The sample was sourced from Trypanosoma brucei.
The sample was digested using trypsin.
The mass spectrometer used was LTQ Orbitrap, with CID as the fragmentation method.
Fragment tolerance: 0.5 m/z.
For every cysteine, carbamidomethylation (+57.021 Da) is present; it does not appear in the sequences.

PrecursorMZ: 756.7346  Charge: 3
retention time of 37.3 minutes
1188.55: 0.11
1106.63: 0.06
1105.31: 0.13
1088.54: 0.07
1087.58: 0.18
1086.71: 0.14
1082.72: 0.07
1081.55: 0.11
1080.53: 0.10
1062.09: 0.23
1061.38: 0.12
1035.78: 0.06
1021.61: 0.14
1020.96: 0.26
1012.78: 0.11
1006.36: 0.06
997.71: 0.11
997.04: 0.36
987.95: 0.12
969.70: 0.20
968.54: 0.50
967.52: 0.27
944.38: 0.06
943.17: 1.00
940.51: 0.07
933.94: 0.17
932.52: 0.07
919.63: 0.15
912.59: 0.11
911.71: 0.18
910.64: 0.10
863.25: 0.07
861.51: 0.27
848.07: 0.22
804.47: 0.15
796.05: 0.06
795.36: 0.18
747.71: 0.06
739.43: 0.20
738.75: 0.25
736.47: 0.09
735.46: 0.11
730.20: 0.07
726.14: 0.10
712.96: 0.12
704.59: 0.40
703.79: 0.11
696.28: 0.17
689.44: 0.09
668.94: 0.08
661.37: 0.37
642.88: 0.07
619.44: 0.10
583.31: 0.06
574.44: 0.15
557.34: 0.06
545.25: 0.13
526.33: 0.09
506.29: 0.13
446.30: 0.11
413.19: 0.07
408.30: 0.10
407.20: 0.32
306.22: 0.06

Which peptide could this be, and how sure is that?
NLGVPIGHACVAFASISQGLEK - 0.99

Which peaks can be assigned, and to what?
446.30 (y(4)+) | 557.34 (y(5)-NH3+) | 574.44 (y(5)+) | 661.37 (y(6)+) | 668.94 (b(13)++) | 704.59 (b(14)++) | 804.47 (b(16)++) | 848.07 (b(17)++) | 861.51 (y(8)+) | 932.52 (y(9)+) | 940.51 (b(19)++) | 943.17 (y(18)++) | 997.04 (b(20)++) | 1020.96 (y(20)++)